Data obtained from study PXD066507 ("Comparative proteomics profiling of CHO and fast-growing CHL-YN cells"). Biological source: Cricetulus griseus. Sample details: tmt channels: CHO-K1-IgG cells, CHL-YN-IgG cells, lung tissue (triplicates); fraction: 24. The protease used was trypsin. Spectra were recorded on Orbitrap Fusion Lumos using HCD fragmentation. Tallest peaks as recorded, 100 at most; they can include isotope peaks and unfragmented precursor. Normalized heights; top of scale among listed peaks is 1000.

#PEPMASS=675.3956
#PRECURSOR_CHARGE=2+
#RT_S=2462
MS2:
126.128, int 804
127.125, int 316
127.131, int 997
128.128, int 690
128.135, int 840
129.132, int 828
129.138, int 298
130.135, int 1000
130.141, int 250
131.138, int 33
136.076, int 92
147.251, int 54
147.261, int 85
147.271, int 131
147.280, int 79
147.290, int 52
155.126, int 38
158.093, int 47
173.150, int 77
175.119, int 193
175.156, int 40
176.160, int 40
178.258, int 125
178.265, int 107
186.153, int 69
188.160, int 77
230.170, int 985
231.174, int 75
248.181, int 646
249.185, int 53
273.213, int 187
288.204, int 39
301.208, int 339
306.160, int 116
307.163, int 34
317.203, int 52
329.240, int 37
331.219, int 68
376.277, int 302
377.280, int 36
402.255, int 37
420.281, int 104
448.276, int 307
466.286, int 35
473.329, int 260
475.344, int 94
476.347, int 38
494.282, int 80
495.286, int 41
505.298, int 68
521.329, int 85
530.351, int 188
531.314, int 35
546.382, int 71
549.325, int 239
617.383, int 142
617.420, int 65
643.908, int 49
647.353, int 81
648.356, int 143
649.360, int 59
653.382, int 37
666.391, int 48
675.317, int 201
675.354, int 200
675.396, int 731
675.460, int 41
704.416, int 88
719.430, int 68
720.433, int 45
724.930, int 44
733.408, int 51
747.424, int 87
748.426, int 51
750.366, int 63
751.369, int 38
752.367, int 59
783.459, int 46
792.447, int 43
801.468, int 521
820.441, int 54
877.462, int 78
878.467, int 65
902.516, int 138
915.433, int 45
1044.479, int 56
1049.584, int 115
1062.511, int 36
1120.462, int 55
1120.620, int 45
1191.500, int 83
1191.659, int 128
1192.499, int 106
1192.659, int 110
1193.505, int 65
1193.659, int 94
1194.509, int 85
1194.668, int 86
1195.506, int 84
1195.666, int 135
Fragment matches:
reporter 126.128
reporter 127.125
reporter 127.131
reporter 128.128
reporter 128.135
reporter 129.132
reporter 129.138
reporter 130.135
reporter 130.141
reporter 131.138
cleaved tag 230.170
cleaved tag isotope 231.174
a1+ 273.213
b1+ 301.208
y1+ 376.277
y1+ isotope 377.280
a2+ 420.281
b2+ 448.276
y2+ 473.329
a3+ 521.329
y3+ 530.351
b3-H2O+ 531.314
b3+ 549.325
y4+ 617.383
precursor-H2O++ 666.391
precursor++ 675.396
y5+ 704.416
b5+ 733.408
y6-H2O+ 783.459
a6+ 792.447
y6+ 801.468
b6+ 820.441
b7+ 877.462
b7+ isotope 878.467
y7+ 902.516
y8+ 1049.584
Peptide: (+229.16)-AFTPSSGPK(+229.16)
Conf.: 0.99
Calculated monoisotopic mass: 1348.7756 Da
Intensity explained: 68%
Cleavages seen: 8 of 8
Precursor neutral mass: 1348.777 Da